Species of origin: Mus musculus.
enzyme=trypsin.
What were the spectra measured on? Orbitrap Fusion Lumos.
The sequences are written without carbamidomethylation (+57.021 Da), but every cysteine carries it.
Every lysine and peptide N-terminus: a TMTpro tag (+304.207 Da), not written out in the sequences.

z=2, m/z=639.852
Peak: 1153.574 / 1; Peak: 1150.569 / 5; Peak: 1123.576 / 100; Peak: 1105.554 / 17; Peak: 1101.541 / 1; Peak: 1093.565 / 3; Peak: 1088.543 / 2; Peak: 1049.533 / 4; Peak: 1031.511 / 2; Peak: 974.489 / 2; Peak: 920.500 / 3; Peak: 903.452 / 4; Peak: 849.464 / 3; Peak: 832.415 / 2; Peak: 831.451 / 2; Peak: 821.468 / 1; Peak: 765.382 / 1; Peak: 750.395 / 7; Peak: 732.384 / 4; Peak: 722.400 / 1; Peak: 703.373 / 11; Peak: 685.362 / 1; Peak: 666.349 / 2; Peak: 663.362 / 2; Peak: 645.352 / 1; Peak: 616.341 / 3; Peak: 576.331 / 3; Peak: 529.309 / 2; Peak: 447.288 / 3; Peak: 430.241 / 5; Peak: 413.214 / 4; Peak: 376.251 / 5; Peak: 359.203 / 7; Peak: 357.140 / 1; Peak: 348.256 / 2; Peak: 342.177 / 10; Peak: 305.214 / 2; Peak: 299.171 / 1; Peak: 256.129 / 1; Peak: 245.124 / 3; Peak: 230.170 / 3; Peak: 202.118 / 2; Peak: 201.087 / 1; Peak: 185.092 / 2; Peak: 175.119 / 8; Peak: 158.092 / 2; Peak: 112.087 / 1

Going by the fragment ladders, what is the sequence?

Taking the precursor at m/z 639.852 with its charge of 2+, we get a neutral mass of 1277.689 Da.

y series from the C-terminal end, starting value H2O + H+ (19.018):
y1 175.119: +156.101 = R
y3 359.203: +184.084 = a gap consistent with P + S
y4 430.241: +71.038 = A
y5 529.309: +99.068 = V
y6 616.341: +87.032 = S
y7 703.373: +87.032 = S
y8 832.415: +129.042 = E
y9 903.452: +71.037 = A
What remains between the final y ion and the whole peptide (MH+)? 375.24 = A with the terminal +304.21

In the b series, reading runs from the N-terminus and begins at a proton (1.007):
b1 376.251: +375.244 = A with the terminal +304.21
b2 447.288: +71.037 = A
b3 576.331: +129.043 = E
b4 663.362: +87.031 = S
b5 750.395: +87.033 = S
b6 849.464: +99.069 = V
b7 920.500: +71.036 = A
Delta (MH+ - H2O - last b): 340.19 = a gap, not read here

The steps fix AAESSVA[184.084]R, where a mass stands for residues that they leave open.

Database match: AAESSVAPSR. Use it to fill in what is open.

184.084 Da is PS, whose residues add up to 184.085.
Total: 1277.690 Da calculated, 1277.689 Da from the precursor.

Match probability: 0.99
Interpreted peaks:
  112.09 imm(R-NH3)
  158.09 y1-NH3
  175.12 y1
  245.12 y2-NH3
  256.13 int. APS
  305.21 cleaved tag
  342.18 y3-NH3
  348.26 a1
  359.20 y3
  376.25 b1
  413.21 y4-NH3
  430.24 y4
  447.29 b2
  529.31 y5
  576.33 b3
  616.34 y6
  645.35 b4-H2O
  663.36 b4
  685.36 y7-H2O
  703.37 y7
  722.40 a5
  732.38 b5-H2O
  750.40 b5
  821.47 a6
  831.45 b6-H2O
  832.42 y8
  849.46 b6
  903.45 y9
  920.50 b7